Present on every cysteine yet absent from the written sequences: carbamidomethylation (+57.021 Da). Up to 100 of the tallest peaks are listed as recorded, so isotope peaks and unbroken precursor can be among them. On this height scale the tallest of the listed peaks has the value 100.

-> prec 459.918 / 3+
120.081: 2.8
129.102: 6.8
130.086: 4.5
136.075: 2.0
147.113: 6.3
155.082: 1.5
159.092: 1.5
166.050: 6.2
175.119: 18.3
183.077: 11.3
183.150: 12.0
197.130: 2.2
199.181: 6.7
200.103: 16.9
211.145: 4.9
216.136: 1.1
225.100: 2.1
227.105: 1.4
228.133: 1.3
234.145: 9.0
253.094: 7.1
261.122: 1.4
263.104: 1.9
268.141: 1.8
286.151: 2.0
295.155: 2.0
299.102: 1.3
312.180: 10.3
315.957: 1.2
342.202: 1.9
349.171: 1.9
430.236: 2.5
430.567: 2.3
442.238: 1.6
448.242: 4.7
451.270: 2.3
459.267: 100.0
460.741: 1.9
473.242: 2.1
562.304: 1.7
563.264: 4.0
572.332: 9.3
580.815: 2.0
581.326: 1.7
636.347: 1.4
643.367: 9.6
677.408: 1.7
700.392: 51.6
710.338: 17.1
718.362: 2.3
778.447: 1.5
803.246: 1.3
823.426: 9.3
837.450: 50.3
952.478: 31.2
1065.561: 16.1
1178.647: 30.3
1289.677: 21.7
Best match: AQLLDHGALFHR
Confidence: firm
Calculated monoisotopic mass: 1376.7313 Da | Intensity explained: 55% | Backbone bonds with an ion: 9 of 11 | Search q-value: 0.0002 | Source protein: Rab GTPase-binding effector protein 1 isoform X1 (LOC113502180, A0A7E5WFD3) | Precursor neutral mass: 1376.732 Da | Order taken from the database: A1-Q2, L9-F10
Peaks accounted for:
ion	m/z
y6	700.392
y7	837.450
y8	952.478
y10	1178.647
y11-NH3	1289.677
y1	175.119
b2	200.103
y9	1065.561
b2-NH3	183.077
y2	312.180
y5	643.367
y4	572.332
internal-DH	253.094
F immonium	120.081
internal-DH-CO	225.100
y2-NH3	295.155
internal-LLD	342.202

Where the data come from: Species listed for the study: Spodoptera frugiperda and Trichoplusia ni. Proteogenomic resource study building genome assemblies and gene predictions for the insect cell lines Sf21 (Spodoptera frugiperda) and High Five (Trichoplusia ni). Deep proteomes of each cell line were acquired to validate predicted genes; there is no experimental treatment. Experimental condition: strain: High Five; material: cells; extract: tryptic peptides, high pH reversed-phase prefractionated; method: MaxQuant Andromeda peak list, HCD FTMS. The digesting enzyme was trypsin. These are deconvoluted peaks, so an ion of higher charge, the precursor included, can appear at its 1+ m/z.